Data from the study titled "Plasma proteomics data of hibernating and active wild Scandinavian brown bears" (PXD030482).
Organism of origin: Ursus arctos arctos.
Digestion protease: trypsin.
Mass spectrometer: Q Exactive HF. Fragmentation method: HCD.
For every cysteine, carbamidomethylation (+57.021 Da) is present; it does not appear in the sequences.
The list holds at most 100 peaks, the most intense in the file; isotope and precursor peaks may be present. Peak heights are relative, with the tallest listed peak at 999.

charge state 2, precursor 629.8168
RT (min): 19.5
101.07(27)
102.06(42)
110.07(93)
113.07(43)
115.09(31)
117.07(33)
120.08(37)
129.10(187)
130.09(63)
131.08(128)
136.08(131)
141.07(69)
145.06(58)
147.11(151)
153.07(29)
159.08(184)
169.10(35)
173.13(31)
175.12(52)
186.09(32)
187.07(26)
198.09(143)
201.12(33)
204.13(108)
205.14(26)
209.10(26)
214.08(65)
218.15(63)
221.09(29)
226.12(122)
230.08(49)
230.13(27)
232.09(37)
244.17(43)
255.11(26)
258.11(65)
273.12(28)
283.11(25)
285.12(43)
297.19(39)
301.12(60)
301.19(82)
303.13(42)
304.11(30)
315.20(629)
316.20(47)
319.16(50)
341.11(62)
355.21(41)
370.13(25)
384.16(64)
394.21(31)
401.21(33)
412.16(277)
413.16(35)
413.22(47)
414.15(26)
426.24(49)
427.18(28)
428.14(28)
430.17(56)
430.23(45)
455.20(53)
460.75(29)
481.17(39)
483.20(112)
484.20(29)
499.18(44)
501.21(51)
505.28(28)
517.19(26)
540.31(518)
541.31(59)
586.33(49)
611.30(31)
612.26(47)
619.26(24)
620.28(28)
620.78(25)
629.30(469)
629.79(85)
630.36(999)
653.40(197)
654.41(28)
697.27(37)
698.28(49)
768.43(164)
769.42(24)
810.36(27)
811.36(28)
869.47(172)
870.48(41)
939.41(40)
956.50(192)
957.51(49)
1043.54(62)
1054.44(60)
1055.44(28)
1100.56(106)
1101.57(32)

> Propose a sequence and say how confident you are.
ASGSSTDLPQPAK
Confidence in the match: 99%
Also possible: n/a

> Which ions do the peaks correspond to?
* 147.11 = y1
* 218.15 = y2
* 315.20 = y3
* 540.31 = y5
* 653.40 = y6
* 768.43 = y7
* 869.47 = y8
* 956.50 = y9
* 1043.54 = y10
* 1100.56 = y11
* 159.08 = b2
* 303.13 = b4
* 129.10 = y1-H2O
* 130.09 = y1-NH3
* 201.12 = y2-NH3
* 297.19 = y3-H2O
* 426.24 = y4-NH3
* 141.07 = b2-H2O
* 198.09 = b3-H2O
* 285.12 = b4-H2O
* 131.08 = a2
* 117.07 = internal SG-CO
* 145.06 = internal SG
* 169.10 = internal PA
* 214.08 = internal SGS-H2O
* 226.12 = internal PQ
* 232.09 = internal SGS
* 304.11 = internal STD
* 394.21 = internal PQPA
* 101.07 = Q immonium
* 316.20 = y3 13C
* 541.31 = y5 13C
* 654.41 = y6 13C
* 957.51 = y9 13C
* 1101.57 = y11 13C

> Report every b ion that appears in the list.
b2 and b4.

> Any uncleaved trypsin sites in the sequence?
None were missed.